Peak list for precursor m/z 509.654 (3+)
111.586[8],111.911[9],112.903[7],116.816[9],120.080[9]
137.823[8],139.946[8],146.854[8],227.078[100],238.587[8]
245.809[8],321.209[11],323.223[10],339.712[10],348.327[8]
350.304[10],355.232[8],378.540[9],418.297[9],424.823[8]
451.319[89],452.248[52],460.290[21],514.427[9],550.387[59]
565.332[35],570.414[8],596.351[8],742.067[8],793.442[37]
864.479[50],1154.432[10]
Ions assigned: y1 +K[TMTpro] at 451.319, y2 +V at 550.387, b1 +[TMTpro]-M[Oxidation] at 452.248, b2 +L at 565.332, b4 +LD at 793.442, b5 +A at 864.479
Best hit: [TMTpro]-M[Oxidation]LLDALVK[TMTpro], probability 0.99
PTMs: a TMTpro tag on the N-terminus, oxidation on M1 and a TMTpro tag on K8 | Calculated monoisotopic mass: 1525.9399 Da | Cleavages seen: 6 of 7 | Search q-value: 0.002 | Observed mass: 1525.940 Da

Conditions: Protease used: trypsin. MS instrument: Orbitrap Exploris 480. The software merged each recognised isotope cluster into one peak at charge 1.